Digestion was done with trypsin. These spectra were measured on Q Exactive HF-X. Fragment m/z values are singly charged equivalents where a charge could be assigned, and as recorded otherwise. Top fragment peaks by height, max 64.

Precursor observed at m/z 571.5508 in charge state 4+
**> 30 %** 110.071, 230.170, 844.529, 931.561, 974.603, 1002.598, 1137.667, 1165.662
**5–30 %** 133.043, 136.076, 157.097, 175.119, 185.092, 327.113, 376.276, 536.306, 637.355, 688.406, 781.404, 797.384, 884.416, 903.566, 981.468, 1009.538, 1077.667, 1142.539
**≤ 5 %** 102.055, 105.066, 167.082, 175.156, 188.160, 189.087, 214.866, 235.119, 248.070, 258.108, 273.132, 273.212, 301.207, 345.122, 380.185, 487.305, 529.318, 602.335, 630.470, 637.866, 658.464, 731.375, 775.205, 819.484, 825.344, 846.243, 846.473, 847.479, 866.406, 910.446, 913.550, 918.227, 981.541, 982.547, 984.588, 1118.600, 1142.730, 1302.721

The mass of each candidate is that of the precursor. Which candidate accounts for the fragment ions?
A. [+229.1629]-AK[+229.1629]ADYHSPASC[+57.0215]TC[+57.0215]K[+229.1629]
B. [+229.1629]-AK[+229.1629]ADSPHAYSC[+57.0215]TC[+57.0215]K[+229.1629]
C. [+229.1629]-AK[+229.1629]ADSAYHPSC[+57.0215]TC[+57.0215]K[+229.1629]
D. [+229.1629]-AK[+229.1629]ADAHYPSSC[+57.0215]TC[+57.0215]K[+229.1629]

C, sequence [+229.1629]-AK[+229.1629]ADSAYHPSC[+57.0215]TC[+57.0215]K[+229.1629]. Compare the matched b and y ions: 8 for A, 10 for B, 13 for C and 8 for D.

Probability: 99%
Peaks accounted for: 110.071 Imm-H | 1002.598 b6 | 844.529 b4 | 974.603 a6 | 1137.667 a7 | 931.561 b5 | 1165.662 b7 | 230.170 tag ion | 536.306 y2 | 376.276 y1 | 136.076 Imm-Y | 637.355 y3 | 884.416 y5 | 797.384 y4 | 981.468 y6 | 157.097 internal PS-CO | 133.043 Imm-C(cam) | 185.092 internal PS | 903.566 a5 | 327.113 internal PSC[+57.0215]-H2O | 235.119 internal HP | 984.588 b6-H2O | 913.550 b5-H2O | 658.464 b2 | 345.122 internal PSC[+57.0215] | 1302.721 b8 | 630.470 a2 | 866.406 y5-H2O | 167.082 internal PS-H2O | 248.070 internal SC[+57.0215] | 301.207 b1 | 273.212 a1